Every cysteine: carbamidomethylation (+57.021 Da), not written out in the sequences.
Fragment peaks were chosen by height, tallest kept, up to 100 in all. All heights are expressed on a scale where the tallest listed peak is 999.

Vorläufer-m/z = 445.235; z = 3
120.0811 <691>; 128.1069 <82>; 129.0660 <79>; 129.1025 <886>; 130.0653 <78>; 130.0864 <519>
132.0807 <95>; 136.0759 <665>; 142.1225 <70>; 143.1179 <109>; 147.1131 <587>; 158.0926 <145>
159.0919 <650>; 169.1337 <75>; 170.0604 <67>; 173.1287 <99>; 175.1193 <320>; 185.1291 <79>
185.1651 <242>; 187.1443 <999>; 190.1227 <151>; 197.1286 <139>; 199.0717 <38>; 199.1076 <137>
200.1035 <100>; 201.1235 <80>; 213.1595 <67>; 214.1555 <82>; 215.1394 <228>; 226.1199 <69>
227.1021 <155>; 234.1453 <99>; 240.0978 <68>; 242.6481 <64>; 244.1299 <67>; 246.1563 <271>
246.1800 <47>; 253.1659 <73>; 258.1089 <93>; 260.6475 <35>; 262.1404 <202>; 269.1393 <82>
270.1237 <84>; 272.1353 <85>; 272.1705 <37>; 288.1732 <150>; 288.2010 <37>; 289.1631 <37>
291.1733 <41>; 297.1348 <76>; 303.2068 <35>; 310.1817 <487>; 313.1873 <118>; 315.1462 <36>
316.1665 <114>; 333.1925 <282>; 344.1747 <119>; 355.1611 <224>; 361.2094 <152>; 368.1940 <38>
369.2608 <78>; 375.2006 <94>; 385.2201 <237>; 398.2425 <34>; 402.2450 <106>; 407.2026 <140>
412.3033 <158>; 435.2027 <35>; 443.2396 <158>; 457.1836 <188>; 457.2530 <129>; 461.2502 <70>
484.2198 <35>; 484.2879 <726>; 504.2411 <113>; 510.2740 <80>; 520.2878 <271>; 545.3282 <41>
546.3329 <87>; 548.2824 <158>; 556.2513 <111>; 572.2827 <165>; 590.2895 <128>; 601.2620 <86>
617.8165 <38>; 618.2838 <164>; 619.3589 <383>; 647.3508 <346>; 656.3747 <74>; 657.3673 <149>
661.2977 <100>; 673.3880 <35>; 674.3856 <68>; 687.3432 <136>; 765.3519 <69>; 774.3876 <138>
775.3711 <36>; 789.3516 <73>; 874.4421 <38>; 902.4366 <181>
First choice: VIRDYPEQWK - 99%
Chemical formula: C62H92N16O17
Calculated mass: 1332.6826 Da
Species: Treponema denticola
Residues whose order the peaks leave open: none
Fragment matches: 129.1025 [y1-H2O] | 130.0864 [y1-NH3] | 136.0759 [immonium Y] | 147.1131 [y1] | 159.0919 [immonium W] | 185.1651 [a2] | 213.1595 [b2] | 242.6481 [b4++] | 316.1665 [y2-NH3] | 333.1925 [y2] | 344.1747 [y5++] | 355.1611 [internal PEQ] | 369.2608 [b3] | 385.2201 [internal IRD] | 443.2396 [y3-H2O] | 461.2502 [y3] | 484.2879 [b4] | 548.2824 [internal IRDY] | 572.2827 [y4-H2O] | 590.2895 [y4] | 617.8165 [y9++] | 619.3589 [a5] | 647.3508 [b5] | 687.3432 [y5]

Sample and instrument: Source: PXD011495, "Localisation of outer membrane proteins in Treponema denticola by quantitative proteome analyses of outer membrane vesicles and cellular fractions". The biological material was derived from Treponema denticola ATCC 35405. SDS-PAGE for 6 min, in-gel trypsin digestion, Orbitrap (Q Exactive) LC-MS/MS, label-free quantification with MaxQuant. Conditions of this sample: strain: ATCC 35405. The sample was digested using trypsin. Note that the data were acquired on Q Exactive with HCD fragmentation.